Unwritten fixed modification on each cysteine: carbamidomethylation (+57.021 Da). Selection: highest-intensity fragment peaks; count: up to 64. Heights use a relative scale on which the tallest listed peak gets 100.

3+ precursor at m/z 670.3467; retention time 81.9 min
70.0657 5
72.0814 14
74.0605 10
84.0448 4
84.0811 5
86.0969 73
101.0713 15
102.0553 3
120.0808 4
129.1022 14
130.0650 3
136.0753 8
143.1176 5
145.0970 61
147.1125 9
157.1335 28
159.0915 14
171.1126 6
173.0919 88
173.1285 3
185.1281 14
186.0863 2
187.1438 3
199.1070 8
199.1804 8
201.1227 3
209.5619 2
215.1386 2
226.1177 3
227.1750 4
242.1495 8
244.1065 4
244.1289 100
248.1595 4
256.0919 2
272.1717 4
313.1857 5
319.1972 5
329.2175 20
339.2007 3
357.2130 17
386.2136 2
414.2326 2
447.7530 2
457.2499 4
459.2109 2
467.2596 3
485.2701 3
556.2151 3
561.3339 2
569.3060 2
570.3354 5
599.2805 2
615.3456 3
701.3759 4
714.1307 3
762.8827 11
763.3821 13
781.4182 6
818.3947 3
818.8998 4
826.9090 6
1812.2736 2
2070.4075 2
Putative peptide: TAAIQGSGWGWLGYNKATK
ID confidence: firm
Chemical formula: C92H137N25O26 | Monoisotopic mass: 2008.0167 Da | Precursor mass error: +0.8 ppm | Order not fixed by the main ion series: T1-A2, G6-W9, G10-W11, G13-Y14, N15-K16
Fragment matches:
74.06  y1^2
84.04  imm. Q-NH3
84.08  imm. K-NH3
86.10  imm. L/I
101.07  imm. Q
129.10  y1-H2O
136.08  imm. Y
143.12  int. LG-CO
145.10  a2
147.11  y1
157.13  int. AI-CO
159.09  imm. W
171.11  int. LG
173.09  b2
185.13  int. AI
186.09  int. QG
226.12  b3-H2O
242.15  int. IQ
244.11  int. GW
244.13  b3
248.16  y2
313.19  int. AIQ
319.20  y3
329.22  a4
339.20  b4-H2O
357.21  b4
447.75  y8^2
467.26  b5-H2O
485.27  b5
561.33  y5
569.31  y10^2
762.88  y14^2
763.38  y14^2 isotope
781.42  y7
818.39  y15-NH3^2
818.90  y15-NH3^2 isotope
826.91  y15^2

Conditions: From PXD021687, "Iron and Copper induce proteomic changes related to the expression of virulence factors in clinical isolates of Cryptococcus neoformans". Sampled organism(s): Cryptococcus neoformans VNI. Proteins were subjected to digestion with trypsin. Instrument | Q Exactive HF.